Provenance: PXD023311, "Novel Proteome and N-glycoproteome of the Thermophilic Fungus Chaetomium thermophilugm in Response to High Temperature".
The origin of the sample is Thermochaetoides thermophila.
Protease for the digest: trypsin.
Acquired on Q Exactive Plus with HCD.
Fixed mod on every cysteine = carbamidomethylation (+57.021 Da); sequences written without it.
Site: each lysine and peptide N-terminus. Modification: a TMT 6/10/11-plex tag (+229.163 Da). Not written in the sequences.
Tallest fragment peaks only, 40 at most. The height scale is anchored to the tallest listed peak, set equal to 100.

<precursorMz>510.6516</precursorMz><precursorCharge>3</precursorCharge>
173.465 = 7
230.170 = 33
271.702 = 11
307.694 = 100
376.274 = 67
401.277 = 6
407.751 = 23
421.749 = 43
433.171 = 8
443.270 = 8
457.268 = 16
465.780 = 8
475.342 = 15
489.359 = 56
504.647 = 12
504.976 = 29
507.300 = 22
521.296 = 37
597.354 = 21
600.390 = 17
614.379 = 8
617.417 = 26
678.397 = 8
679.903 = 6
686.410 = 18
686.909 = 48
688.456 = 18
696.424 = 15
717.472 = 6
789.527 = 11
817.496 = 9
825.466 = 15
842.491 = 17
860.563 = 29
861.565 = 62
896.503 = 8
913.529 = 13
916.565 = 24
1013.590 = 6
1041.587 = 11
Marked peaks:
376.274,y1 +K
489.359,y2 +L
617.417,y3 +Q
688.456,y4 +A
817.496,y5 +E
916.565,y6 +V
614.379,b3 +RLD
307.694,b3++
842.491,b5 +VE
421.749,b5++
913.529,b6 +A
457.268,b6++
1041.587,b7 +Q
521.296,b7++
600.390,y3-NH3
1013.590,y7-H2O
597.354,b3-NH3
696.424,b4-NH3
825.466,b5-NH3
896.503,b6-NH3
504.647,prec-H2O+++
504.976,prec-NH3+++
230.170,intact tag
Putative peptide: RLDVEAQLK - 99%
Modified residues: only the fixed ones
Elemental formula: C62[13C]8H122N16[15N]2O19
Calculated monoisotopic mass: 1528.9343 Da
Intensity explained: 67%
Cleavages seen: 6 of 8
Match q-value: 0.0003
From protein: Acetyltransferase-like protein (CTHT_0049340, G0SB91)
Order taken from the database: R1-D3